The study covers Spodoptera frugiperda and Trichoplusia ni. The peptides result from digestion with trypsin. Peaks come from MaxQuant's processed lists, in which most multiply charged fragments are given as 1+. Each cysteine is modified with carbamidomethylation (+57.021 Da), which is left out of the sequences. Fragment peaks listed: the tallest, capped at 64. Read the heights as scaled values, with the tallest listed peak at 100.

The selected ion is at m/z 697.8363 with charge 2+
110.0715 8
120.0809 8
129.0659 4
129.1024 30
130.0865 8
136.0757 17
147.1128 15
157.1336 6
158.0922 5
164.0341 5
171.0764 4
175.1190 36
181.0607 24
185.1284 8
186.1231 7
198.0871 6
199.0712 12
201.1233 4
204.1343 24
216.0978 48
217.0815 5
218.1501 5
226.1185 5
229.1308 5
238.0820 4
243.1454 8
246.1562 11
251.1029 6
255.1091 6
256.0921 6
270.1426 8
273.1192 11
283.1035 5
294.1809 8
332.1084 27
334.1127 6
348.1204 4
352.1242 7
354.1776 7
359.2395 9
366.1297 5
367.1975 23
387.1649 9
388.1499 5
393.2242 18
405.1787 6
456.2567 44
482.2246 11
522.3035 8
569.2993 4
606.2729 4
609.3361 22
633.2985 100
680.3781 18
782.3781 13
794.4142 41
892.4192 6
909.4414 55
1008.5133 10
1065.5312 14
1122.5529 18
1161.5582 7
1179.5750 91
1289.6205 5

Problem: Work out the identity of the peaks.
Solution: 1179.5750 -> y12; 909.4414 -> y8; 216.0978 -> b2; 794.4142 -> y7; 175.1190 -> y1; 609.3361 -> y5; 1122.5529 -> y11; 680.3781 -> y6; 136.0757 -> imm(Y); 1065.5312 -> y10; 199.0712 -> b2-17; 246.1562 -> y2; 273.1192 -> b3; 1008.5133 -> y9; 359.2395 -> y3; 387.1649 -> b5; 522.3035 -> y4; 185.1284 -> int(LA); 1161.5582 -> y12-18; 198.0871 -> b2-18; 251.1029 -> int(SY); 256.0921 -> b3-17; 157.1336 -> int(LA-28); 892.4192 -> y8-17; 255.1091 -> b3-18; 158.0922 -> y1-17; 229.1308 -> y2-17; 1289.6205 -> y13-18

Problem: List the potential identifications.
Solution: SQGGGVN[+0.9840]NASYLAR - very strong

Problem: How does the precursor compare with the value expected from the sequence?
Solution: The calculated m/z is 697.8366, so the error is -0.4 ppm.

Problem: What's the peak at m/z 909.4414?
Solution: It is y8 at m/z 909.4414: the last 8 residues (NNASYLAR), charge 1+.

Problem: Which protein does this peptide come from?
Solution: Mitochondrial-processing peptidase subunit beta (LOC118271558, A0A2H1VE55, Spodoptera frugiperda), residues 303 to 316.

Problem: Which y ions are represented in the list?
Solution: y1, y2, y3, y4, y5, y6, y7, y8, y9, y10, y11 and y12.